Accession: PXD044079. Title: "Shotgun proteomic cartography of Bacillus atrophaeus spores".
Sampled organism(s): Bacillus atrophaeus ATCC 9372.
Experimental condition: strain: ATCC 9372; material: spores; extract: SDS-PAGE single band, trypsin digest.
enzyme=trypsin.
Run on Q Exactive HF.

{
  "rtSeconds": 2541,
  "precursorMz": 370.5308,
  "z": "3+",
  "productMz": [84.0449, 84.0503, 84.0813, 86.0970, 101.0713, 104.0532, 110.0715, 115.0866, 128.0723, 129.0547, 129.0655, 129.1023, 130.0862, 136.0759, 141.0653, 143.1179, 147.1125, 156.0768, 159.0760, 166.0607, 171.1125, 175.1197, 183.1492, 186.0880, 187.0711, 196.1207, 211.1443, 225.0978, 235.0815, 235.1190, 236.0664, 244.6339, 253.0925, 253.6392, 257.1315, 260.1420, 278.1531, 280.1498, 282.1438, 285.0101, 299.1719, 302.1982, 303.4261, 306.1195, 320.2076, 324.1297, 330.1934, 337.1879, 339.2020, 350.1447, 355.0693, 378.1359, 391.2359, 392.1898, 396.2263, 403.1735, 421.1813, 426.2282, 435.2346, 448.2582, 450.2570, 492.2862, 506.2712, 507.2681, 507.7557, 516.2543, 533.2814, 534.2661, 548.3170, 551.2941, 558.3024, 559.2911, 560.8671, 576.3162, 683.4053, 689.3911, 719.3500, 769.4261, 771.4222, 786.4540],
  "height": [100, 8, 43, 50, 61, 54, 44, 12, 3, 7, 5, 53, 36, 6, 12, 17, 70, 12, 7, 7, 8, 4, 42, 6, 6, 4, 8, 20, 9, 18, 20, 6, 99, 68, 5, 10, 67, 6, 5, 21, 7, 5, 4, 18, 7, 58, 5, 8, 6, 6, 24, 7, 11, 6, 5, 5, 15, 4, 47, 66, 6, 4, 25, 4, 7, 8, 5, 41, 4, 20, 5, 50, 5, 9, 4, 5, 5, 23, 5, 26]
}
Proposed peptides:
#1 ADHPIQGLMK 0.99
PTMs: none
Calculated mass: 1108.5699 Da
Precursor mass error: +0.6 ppm
Matched intensity: 75%
Backbone bonds with an ion: 8 of 9
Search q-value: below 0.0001
From protein: YtfJ (BATR1942_12485, A0ABN3ZEK2)
Location: 2-11
Measured neutral mass: 1108.571 Da
Residues whose order the peaks leave open: A1-D2
What each peak is: 84.0449: imm Q-NH3; 253.0925: int DH; 147.1125: y_1; 278.1531: y_2; 448.2582: y_4; 101.0713: imm Q; 324.1297: b_3; 104.0532: imm M; 129.1023: y_1-H2O; 559.2911: y_5-NH3; 86.0970: imm L/I; 110.0715: imm H; 84.0813: imm K-NH3; 183.1492: int PI-CO; 534.2661: b_5; 130.0862: y_1-NH3; 786.4540: y_7; 506.2712: a_5; 769.4261: y_7-NH3; 225.0978: int DH-CO; 306.1195: b_3-H2O; 235.1190: int HP; 143.1179: int GL-CO; 421.1813: b_4; 391.2359: y_3; 260.1420: y_2-H2O; 576.3162: y_5; 211.1443: int PI; 516.2543: b_5-H2O; 171.1125: int GL; 299.1719: int IQG; 159.0760: a_2; 339.2020: int PIQ; 350.1447: int DHP; 280.1498: y_5-NH3²⁺; 187.0711: b_2; 186.0880: int QG; 396.2263: int PIQG; 403.1735: b_4-H2O; 719.3500: b_7; 196.1207: y_3²⁺